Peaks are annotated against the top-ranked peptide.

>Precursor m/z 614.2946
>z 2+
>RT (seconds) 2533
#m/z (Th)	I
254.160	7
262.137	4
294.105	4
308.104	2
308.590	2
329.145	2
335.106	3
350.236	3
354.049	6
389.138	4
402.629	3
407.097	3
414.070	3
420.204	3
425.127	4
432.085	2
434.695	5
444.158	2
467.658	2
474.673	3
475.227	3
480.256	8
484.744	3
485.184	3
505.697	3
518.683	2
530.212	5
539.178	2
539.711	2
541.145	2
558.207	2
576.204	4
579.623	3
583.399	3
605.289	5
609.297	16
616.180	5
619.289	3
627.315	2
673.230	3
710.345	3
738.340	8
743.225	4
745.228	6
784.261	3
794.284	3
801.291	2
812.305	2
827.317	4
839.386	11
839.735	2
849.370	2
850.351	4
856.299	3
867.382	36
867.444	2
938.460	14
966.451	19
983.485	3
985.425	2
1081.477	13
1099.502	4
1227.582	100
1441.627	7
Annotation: 262.137 y2; 619.289 y5; 254.160 b2; 480.256 b4; 609.297 b5; 738.340 b6; 867.382 b7; 966.451 b8; 1081.477 b9; 849.370 b7-H2O; 850.351 b7-NH3; 710.345 a6; 839.386 a7; 938.460 a8; 605.289 prec-H2O²⁺; 1227.582 prec; 485.184 int. PEEE
Proposed peptide: PRPEEEEVDK
Assignment confidence: confident
PTMs: none
Calculated mass: 1226.5779 Da
Bonds covered: 7 of 9
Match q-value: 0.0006

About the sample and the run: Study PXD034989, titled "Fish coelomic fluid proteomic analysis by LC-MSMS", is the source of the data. Digestion enzyme: trypsin. Instrument | timsTOF Pro.